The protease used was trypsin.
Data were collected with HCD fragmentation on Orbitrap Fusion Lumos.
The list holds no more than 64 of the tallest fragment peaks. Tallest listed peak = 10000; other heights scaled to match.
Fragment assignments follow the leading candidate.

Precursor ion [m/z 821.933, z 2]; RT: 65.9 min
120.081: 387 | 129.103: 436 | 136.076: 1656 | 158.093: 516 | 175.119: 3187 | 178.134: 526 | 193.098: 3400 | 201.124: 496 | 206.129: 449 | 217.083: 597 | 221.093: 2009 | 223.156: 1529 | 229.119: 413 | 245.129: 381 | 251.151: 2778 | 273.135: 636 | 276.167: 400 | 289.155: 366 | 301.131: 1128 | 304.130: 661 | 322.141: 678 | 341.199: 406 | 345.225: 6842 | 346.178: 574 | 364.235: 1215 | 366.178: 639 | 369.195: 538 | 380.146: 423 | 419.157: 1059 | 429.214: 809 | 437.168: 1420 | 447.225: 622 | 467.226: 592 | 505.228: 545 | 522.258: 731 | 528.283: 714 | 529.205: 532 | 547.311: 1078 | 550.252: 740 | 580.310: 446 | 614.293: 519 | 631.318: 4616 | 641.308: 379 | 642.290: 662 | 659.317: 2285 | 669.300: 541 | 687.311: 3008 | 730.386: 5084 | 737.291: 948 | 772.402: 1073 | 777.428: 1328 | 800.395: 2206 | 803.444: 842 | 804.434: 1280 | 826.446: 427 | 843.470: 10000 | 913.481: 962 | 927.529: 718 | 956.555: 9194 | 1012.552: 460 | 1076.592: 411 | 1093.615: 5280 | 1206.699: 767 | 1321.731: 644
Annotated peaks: 175.119 y(1)+ +R, 345.225 y(3)+ +GL, 631.318 y(6)+ +GND, 730.386 y(7)+ +V, 843.470 y(8)+ +L, 956.555 y(9)+ +L, 1093.615 y(10)+ +H, 547.311 y(10)++, 1206.699 y(11)+ +L, 1321.731 y(12)+ +D, 221.093 b(2)+ +GY, 322.141 b(3)+ +T, 437.168 b(4)+ +D, 550.252 b(5)+ +L, 687.311 b(6)+ +H, 800.395 b(7)+ +L, 913.481 b(8)+ +L, 1012.552 b(9)+ +V, 158.093 y(1)-NH3+, 614.293 y(6)-NH3+, 826.446 y(8)-NH3+, 1076.592 y(10)-NH3+, 304.130 b(3)-H2O+, 419.157 b(4)-H2O+, 669.300 b(6)-H2O+, 641.308 b(12)-NH3++, 193.098 a(2)+, 522.258 a(5)+, 659.317 a(6)+, 772.402 a(7)+, 201.124 int DL-CO, 217.083 int TD, 223.156 int LH-CO, 229.119 int DL, 251.151 int LH, 364.235 int LHL, 366.178 int DLH, 380.146 int YTD, 467.226 int TDLH, 136.076 imm. Y
Peptide call: GYTDLHLLVGNDGLR
Est. probability: 99%
Not ruled out: none
Modifications: none; Matched intensity: 84%; Observed mass: 1641.851 Da